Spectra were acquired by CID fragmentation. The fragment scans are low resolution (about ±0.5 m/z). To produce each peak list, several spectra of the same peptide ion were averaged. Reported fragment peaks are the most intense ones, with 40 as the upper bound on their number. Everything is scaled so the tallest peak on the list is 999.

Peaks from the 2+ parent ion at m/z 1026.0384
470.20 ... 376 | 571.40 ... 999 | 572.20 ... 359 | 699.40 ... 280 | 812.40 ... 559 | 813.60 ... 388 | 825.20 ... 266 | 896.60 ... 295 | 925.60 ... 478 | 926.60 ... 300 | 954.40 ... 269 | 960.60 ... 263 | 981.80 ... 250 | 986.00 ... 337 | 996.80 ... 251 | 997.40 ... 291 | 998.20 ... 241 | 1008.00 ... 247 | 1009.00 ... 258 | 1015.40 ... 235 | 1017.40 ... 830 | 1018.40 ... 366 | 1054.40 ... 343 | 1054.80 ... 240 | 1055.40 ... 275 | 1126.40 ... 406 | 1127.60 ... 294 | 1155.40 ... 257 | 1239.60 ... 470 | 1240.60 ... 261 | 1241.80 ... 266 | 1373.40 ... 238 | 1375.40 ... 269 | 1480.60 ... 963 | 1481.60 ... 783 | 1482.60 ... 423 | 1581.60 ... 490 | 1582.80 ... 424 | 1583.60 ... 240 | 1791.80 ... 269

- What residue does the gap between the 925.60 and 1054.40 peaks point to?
  The residue mass of glutamate (E) is 129.04, which matches the gap of 128.80.

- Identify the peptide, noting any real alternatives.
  {"GSLQYEFATEILQTPIQL": "very high, 99%"}

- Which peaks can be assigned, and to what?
  y5 571.40
b13 1480.60
b13 isotope 1481.60
y7 812.40
b14 1581.60
y8 925.60
b11 1239.60
b10 1126.40
y4 470.20
y9 1054.40
y8 isotope 926.60
b10 isotope 1127.60
b9 997.40
y6 699.40
b16 1791.80
b7 825.20
b11 isotope 1240.60
y10 1155.40
y12 1373.40

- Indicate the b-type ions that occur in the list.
  b7, b9, b10, b11, b13, b14 and b16.

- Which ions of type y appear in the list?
  y4, y5, y6, y7, y8, y9, y10 and y12.

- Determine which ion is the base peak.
  The ion y5 gives the peak at m/z 571.40; it corresponds to the last 5 residues (TPIQL), charge 1+.